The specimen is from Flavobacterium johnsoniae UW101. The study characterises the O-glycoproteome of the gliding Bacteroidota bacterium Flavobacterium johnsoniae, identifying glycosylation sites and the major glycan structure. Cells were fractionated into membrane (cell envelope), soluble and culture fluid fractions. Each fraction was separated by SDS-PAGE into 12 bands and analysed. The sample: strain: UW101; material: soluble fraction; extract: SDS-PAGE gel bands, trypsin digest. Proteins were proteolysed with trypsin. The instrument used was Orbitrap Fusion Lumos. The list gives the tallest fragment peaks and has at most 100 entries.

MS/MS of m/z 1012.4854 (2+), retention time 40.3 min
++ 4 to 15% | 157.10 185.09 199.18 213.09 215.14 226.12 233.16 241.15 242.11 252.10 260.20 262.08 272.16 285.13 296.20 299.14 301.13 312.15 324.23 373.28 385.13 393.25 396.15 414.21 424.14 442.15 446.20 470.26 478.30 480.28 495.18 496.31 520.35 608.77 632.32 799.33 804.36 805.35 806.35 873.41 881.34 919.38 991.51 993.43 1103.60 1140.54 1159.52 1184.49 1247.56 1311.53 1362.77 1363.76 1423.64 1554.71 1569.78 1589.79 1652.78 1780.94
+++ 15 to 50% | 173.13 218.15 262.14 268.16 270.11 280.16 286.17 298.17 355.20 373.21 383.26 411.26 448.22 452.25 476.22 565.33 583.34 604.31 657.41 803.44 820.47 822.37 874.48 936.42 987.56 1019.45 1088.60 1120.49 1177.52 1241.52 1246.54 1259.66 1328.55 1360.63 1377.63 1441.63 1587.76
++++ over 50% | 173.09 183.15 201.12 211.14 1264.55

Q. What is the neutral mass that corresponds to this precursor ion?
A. Taking the proton mass 1.00728 off the m/z and then multiplying by 2 gives 2022.956 Da.

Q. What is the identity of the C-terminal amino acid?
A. Lysine [K].

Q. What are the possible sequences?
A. TALSPIISGTM(+15.99)NW(+31.99)GVWDK [fairly confident, 90%]

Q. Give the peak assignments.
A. 173.09 b2+, 262.14 y2+, 268.16 b3-H2O+, 272.16 int. ALS, 280.16 int. LSP-H2O, 286.17 b3+, 298.17 int. LSP, 324.23 int. PII, 355.20 b4-H2O+, 373.21 b4+, 411.26 int. LSPI, 448.22 y3+, 452.25 b5-H2O+, 470.26 b5+, 565.33 b6-H2O+, 583.34 b6+, 604.31 y5+, 804.36 y6-H2O+, 805.35 y6-NH3+, 822.37 y6+, 919.38 y7-NH3+, 936.42 y7+, 1019.45 y8-CH4SO+, 1120.49 y9-CH4SO+, 1177.52 y10-CH4SO+, 1184.49 y9+, 1241.52 y10+, 1264.55 y11-CH4SO+, 1311.53 y11-NH3+, 1328.55 y11+, 1377.63 y12-CH4SO+, 1423.64 y12-H2O+, 1441.63 y12+, 1554.71 y13+, 1587.76 y14-CH4SO+